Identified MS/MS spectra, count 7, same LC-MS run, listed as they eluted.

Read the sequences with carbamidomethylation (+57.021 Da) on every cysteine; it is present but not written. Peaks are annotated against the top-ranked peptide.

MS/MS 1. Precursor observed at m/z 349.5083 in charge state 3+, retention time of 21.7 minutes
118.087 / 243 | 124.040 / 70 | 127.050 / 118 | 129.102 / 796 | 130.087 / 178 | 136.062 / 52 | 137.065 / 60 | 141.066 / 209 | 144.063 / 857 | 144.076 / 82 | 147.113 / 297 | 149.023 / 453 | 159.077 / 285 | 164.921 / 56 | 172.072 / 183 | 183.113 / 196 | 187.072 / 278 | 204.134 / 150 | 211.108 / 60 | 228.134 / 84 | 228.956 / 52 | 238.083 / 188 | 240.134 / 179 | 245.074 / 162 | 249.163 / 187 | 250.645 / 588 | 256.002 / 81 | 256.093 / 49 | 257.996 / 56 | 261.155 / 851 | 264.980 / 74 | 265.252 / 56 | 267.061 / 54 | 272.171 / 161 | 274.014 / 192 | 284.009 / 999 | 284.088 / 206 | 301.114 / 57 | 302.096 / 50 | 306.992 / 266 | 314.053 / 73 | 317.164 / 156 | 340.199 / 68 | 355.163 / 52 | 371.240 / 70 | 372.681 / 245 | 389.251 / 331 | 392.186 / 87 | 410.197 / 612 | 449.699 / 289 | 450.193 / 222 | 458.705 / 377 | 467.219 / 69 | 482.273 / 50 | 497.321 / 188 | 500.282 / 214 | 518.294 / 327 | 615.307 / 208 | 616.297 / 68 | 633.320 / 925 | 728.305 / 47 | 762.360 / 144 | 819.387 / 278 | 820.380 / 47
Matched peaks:
- y1 +K, 147.11
- y2 +G, 204.13
- y3 +G, 261.16
- y4 +K, 389.25
- y5 +E, 518.29
- y6 +D, 633.32
- y6++, 317.16
- y7 +E, 762.36
- y8 +G, 819.39
- y8++, 410.20
- y9++ +N, 467.22
- b2 +IN, 228.13
- y1-H2O, 129.10
- y1-NH3, 130.09
- y4-H2O, 371.24
- y5-H2O, 500.28
- y5-H2O++, 250.65
- y6-H2O, 615.31
- y6-NH3, 616.30
- y7-H2O++, 372.68
- y9-NH3++, 458.71
- b2-NH3, 211.11
- internal NG-CO, 144.08
- internal GE-CO, 159.08
- internal NG, 172.07
- internal GE, 187.07
- internal GED-H2O, 284.09
- internal NGE, 301.11
- internal GED, 302.10
Possible sequences:
1. INGEDEKGGK: 99%
Observed mass: 1045.503 Da
Residues whose order the peaks leave open: none

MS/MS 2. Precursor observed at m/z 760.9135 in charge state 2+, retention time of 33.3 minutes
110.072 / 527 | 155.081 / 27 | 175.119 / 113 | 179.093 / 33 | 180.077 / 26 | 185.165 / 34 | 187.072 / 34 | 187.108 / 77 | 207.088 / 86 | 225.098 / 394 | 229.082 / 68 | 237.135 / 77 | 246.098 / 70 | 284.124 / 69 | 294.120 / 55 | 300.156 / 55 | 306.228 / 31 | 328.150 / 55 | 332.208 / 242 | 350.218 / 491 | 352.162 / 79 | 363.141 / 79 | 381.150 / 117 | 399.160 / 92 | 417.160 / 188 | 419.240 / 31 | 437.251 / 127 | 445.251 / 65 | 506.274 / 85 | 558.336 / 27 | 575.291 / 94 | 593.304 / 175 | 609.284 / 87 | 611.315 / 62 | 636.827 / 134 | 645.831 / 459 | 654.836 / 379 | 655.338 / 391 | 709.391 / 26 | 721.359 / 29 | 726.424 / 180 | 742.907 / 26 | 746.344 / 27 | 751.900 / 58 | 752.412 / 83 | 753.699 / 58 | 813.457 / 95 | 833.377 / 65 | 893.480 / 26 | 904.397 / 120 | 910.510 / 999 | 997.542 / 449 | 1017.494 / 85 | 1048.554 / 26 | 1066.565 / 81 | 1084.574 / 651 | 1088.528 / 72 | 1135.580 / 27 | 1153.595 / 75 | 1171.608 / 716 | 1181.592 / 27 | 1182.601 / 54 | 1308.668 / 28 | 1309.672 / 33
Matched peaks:
- y1 +R, 175.12
- y4 +NGV, 445.25
- y5 +L, 558.34
- y7 +PA, 726.42
- y8 +S, 813.46
- y9 +P, 910.51
- y10 +S, 997.54
- y11 +S, 1084.57
- y12 +S, 1171.61
- y13 +H, 1308.67
- y13++, 654.84
- b3 +LVH, 350.22
- b4 +S, 437.25
- b6 +SS, 611.32
- y9-NH3, 893.48
- y11-H2O, 1066.57
- y12-H2O, 1153.60
- y13-H2O++, 645.83
- b3-H2O, 332.21
- b4-H2O, 419.24
- b5-H2O, 506.27
- b6-H2O, 593.30
- a2, 185.17
- parent-H2O++, 751.90
- internal HS-H2O, 207.09
- internal HS, 225.10
- internal VH, 237.14
- internal HSSS, 399.16
- H immonium, 110.07
- y13++ M+1, 655.34
- y13 M+1, 1309.67
Possible sequences:
1. LVHSSSPSPALNGVR: 99%
Observed mass: 1519.812 Da
Residues whose order the peaks leave open: L1-V2, P9-A10, N12-V14

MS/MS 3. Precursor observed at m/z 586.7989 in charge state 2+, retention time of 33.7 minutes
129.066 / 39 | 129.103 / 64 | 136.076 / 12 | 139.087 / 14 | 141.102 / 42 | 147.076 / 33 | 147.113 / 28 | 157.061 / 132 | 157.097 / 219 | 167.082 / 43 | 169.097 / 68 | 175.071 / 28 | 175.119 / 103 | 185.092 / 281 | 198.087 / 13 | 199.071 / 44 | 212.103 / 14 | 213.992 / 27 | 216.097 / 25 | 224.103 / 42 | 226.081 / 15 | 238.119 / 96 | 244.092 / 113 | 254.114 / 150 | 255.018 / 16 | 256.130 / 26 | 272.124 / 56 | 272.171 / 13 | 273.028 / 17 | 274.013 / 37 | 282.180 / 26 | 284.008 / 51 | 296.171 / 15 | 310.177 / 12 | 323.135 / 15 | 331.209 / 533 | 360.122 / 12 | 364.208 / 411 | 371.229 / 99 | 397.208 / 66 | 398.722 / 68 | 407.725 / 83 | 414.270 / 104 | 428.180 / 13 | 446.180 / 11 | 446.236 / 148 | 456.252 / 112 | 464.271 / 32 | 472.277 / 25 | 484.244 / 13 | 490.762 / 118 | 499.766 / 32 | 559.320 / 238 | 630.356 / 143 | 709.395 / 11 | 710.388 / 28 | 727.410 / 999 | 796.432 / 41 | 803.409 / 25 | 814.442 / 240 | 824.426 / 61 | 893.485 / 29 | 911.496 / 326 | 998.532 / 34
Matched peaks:
- y1 +R, 175.12
- y3 +GV, 331.21
- y4 +N[Deamidated], 446.24
- y5 +L, 559.32
- y6 +A, 630.36
- y7 +P, 727.41
- y7++, 364.21
- y8 +S, 814.44
- y8++, 407.73
- y9 +P, 911.50
- y9++, 456.25
- y10 +S, 998.53
- y10++, 499.77
- b2 +SS, 175.07
- y7-NH3, 710.39
- y8-H2O, 796.43
- y8-H2O++, 398.72
- y9-H2O, 893.49
- y10-H2O++, 490.76
- b2-H2O, 157.06
- b3-H2O, 244.09
- b5-H2O, 428.18
- a2, 147.08
- internal GV-CO, 129.10
- internal PA-CO, 141.10
- internal GV, 157.10
- internal SP-H2O, 167.08
- internal PA, 169.10
- internal SP, 185.09
- internal SPA-H2O, 238.12
- internal SSP-H2O, 254.11
- internal SPA, 256.13
- internal SSP, 272.12
- internal PAL, 282.18
- internal PALN[Deamidated], 397.21
Possible sequences:
1. SSSPSPALN[Deamidated]GVR: 99%
Observed mass: 1171.583 Da
Residues whose order the peaks leave open: G10-V11

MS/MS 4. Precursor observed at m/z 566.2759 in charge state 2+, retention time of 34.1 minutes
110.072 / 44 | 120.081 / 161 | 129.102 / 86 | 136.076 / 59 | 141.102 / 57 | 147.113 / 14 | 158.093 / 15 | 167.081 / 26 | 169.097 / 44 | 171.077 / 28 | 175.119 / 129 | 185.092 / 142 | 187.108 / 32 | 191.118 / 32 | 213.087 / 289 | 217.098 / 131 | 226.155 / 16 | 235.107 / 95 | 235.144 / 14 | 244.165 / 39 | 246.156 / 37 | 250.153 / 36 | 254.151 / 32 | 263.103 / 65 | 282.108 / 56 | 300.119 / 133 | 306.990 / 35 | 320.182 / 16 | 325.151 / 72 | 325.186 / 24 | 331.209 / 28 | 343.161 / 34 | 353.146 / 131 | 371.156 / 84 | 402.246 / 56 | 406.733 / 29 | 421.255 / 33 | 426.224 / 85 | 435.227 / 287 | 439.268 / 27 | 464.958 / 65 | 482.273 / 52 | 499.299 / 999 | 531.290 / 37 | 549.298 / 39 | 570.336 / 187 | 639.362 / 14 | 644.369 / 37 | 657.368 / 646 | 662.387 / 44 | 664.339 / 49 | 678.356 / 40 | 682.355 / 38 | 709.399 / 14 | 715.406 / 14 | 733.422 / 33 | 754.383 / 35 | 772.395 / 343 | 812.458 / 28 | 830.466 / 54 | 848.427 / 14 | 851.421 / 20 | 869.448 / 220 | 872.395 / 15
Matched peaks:
- y1 +R, 175.12
- y2 +A, 246.16
- y4 +GV, 402.25
- y5 +P, 499.30
- y5++, 250.15
- y6 +A, 570.34
- y7 +S, 657.37
- y8 +N[Deamidated], 772.40
- y9 +P, 869.45
- y9++, 435.23
- b2 +FD, 263.10
- y1-NH3, 158.09
- y5-NH3, 482.27
- y7-H2O, 639.36
- y7-H2O++, 320.18
- y8-H2O, 754.38
- y9-H2O++, 426.22
- a2, 235.11
- internal AP-CO, 141.10
- internal AP, 169.10
- internal DP-CO, 185.09
- internal DP, 213.09
- internal PGV, 254.15
- internal PN[Deamidated]S-H2O, 282.11
- internal PN[Deamidated]S, 300.12
- internal APGV, 325.19
- internal PN[Deamidated]SA, 371.16
- F immonium, 120.08
Possible sequences:
1. FDPN[Deamidated]SAPGVAR: 99%
Observed mass: 1130.537 Da
Residues whose order the peaks leave open: F1-D2, G8-V9

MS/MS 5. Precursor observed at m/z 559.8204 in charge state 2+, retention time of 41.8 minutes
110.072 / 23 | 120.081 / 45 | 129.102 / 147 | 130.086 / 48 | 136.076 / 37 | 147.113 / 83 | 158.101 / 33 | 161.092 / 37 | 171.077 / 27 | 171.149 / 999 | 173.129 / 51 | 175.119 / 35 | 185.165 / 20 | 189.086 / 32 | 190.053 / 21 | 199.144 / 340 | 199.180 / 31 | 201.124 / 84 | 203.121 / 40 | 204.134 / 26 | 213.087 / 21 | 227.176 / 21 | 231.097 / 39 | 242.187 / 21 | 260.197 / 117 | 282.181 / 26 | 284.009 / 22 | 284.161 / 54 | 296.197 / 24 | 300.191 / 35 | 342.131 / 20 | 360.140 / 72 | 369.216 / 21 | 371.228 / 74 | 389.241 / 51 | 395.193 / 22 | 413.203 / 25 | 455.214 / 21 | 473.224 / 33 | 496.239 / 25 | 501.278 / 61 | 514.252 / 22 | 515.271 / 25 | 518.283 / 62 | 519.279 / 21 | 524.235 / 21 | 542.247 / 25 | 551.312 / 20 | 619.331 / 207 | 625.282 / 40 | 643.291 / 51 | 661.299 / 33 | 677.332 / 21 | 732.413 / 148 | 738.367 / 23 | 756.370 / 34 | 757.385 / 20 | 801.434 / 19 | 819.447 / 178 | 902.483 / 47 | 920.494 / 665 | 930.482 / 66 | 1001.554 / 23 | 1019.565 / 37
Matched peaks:
- y1 +K, 147.11
- y2 +L, 260.20
- y3 +E, 389.24
- y4 +E, 518.28
- y5 +T, 619.33
- y6 +L, 732.41
- y7 +S, 819.45
- y8 +T, 920.49
- y9 +V, 1019.57
- b2 +VV, 199.14
- b3 +T, 300.19
- y1-H2O, 129.10
- y1-NH3, 130.09
- y2-H2O, 242.19
- y3-H2O, 371.23
- y7-H2O, 801.43
- y8-H2O, 902.48
- y9-H2O, 1001.55
- y9-H2O++, 501.28
- b3-H2O, 282.18
- b4-H2O, 369.22
- a2, 171.15
- internal TS-CO, 161.09
- internal TS-H2O, 171.08
- internal VT-CO, 173.13
- internal TS, 189.09
- internal VT, 201.12
- internal TE-H2O, 213.09
- internal TE, 231.10
- internal TEE-H2O, 342.13
- internal TEE, 360.14
- internal LTEE, 473.22
Possible sequences:
1. VVTSLTEELK: 99%
Observed mass: 1117.626 Da
Residues whose order the peaks leave open: none

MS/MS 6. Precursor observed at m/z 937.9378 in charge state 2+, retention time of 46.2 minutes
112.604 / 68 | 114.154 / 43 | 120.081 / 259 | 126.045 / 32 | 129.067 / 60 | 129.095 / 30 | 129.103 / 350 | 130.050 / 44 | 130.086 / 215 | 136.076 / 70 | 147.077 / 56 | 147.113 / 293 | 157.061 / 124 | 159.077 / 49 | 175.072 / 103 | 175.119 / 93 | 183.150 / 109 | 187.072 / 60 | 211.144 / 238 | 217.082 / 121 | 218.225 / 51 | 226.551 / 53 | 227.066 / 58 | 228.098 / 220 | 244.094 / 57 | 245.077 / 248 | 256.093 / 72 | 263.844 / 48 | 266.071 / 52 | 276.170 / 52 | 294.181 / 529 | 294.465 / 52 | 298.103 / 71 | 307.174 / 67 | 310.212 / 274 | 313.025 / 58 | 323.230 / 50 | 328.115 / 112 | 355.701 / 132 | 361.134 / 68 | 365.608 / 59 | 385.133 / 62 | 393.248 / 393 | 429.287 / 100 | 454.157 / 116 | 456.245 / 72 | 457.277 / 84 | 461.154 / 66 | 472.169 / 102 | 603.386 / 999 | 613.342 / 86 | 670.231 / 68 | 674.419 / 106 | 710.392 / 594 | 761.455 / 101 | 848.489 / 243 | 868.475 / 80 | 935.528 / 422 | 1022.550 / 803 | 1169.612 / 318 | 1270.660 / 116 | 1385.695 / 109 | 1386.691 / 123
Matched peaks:
- y1 +K, 147.11
- y2 +F, 294.18
- y3 +V, 393.25
- y5 +PI, 603.39
- y6 +A, 674.42
- y7 +S, 761.46
- y8 +S, 848.49
- y9 +S, 935.53
- y10 +S, 1022.55
- y11 +F, 1169.61
- y12 +T, 1270.66
- y13 +D, 1385.70
- b2 +SS, 175.07
- b4 +AD, 361.13
- y1-H2O, 129.10
- y1-NH3, 130.09
- y2-H2O, 276.17
- b2-H2O, 157.06
- b3-H2O, 228.10
- b5-H2O, 472.17
- a2, 147.08
- internal SA, 159.08
- internal PI-CO, 183.15
- internal AD, 187.07
- internal PI, 211.14
- internal DT, 217.08
- internal DE-H2O, 227.07
- internal DE, 245.08
- internal PIV, 310.21
- internal DEDT, 461.15
- F immonium, 120.08
- y13 M+1, 1386.69
Possible sequences:
1. SSADEDTFSSSSAPIVFK: 99%
Observed mass: 1873.861 Da
Residues whose order the peaks leave open: A3-D4, P14-I15

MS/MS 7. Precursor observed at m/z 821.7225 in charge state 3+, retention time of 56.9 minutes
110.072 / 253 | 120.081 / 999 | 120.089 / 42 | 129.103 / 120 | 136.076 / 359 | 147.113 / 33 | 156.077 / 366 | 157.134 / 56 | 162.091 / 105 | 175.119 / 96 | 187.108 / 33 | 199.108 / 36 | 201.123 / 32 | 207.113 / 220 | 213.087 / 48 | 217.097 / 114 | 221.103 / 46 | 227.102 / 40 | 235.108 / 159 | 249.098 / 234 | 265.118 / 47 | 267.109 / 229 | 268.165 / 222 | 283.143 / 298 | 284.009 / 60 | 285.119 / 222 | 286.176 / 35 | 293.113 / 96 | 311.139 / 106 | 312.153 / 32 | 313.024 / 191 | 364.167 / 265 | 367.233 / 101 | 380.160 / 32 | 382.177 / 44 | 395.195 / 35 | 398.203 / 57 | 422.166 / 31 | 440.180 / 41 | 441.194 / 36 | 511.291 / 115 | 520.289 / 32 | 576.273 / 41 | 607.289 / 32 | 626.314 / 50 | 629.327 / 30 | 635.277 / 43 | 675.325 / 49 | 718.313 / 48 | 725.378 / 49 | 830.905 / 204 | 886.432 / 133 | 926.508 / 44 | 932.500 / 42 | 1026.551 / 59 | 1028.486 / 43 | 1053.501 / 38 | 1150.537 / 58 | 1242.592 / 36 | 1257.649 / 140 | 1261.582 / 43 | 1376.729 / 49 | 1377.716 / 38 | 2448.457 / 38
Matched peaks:
- y1 +H, 156.08
- y2 +E, 285.12
- y3 +I, 398.20
- y4 +L, 511.29
- y5 +D, 626.31
- y6 +V, 725.38
- y9 +TSI, 1026.55
- y12++ +EGH, 675.33
- y15++ +PDV, 830.91
- b2 +FS, 235.11
- b3 +F, 382.18
- y2-H2O, 267.11
- y16-NH3++, 886.43
- b2-H2O, 217.10
- b3-H2O, 364.17
- a2, 207.11
- internal SI, 201.12
- internal PD, 213.09
- internal YE-CO, 265.12
- internal FY-CO, 283.14
- internal YE, 293.11
- internal FY, 311.14
- internal PDV, 312.15
- internal FYE, 440.18
- internal PDVEGH, 635.28
- H immonium, 110.07
- F immonium, 120.08
- Y immonium, 136.08
Possible sequences:
1. FSFYEQPDVEGHTSIVDLIEH with an M+1 precursor: 90%
Observed mass: 2462.146 Da (M+1 peak)
Residues whose order the peaks leave open: F1-S2, Y4-Q6, P7-V9, E10-H12, T13-I15

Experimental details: The sample was sourced from Homo sapiens. Fragmentation type: HCD.